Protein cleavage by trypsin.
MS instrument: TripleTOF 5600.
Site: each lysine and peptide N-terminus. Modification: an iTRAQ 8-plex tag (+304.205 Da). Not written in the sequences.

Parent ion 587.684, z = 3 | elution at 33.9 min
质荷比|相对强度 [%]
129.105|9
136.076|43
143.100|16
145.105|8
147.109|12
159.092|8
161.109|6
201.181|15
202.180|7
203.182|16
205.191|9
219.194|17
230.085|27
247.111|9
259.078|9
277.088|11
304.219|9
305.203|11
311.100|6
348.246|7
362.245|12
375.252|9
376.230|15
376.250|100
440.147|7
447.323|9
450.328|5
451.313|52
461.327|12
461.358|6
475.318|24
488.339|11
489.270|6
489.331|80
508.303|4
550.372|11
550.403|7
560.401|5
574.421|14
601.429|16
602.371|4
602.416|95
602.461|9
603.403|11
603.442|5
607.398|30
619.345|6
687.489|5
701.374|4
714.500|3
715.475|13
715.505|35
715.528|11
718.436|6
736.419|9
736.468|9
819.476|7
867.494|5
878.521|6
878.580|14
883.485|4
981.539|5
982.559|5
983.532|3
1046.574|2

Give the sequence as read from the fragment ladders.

The neutral mass of the precursor (m/z 587.684, 3+) is 1760.030 Da.

From the C-terminus, the y series, with water plus one proton (19.018) as its origin:
y1 451.313: +432.295 = K(+304.21)
y2 550.372: +99.059 = V
y3 607.398: +57.026 = G
y5 883.485: +276.087 = a gap that fits E + M(+15.99) (order open)
Between the last y ion and the whole peptide (MH+): 877.55 = an unread stretch

b ladder, read from the N-terminal end, beginning with a proton (1.007):
b1 376.250: +375.243 = A with the terminal +304.21
b2 489.331: +113.081 = L/I
b3 602.416: +113.085 = L/I
b4 715.505: +113.089 = L/I
b5 878.580: +163.075 = Y

Putting the steps together: ALLLY[gap 276.087]GVK. This is not a full sequence. L stands for leucine or isoleucine, which have the same mass.

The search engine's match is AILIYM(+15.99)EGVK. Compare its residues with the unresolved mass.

276.087 = M(+15.99)E (calculated 276.078)
Peptide mass: 1760.037 Da (calculated).

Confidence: high
Ions assigned:
imm(Y): 136.076
int. M(+15.99)E-H2O: 259.078
int. M(+15.99)E: 277.088
y3^2+: 304.219
a1: 348.246
b1: 376.250
int. YM(+15.99)E: 440.147
y1: 451.313
a2: 461.327
b2: 489.331
y2: 550.372
a3: 574.421
b3: 602.416
y3: 607.398
b4: 715.505
y4-H2O: 718.436
y4: 736.468
b5: 878.580
y5: 883.485
y6-CH4SO: 982.559
y6: 1046.574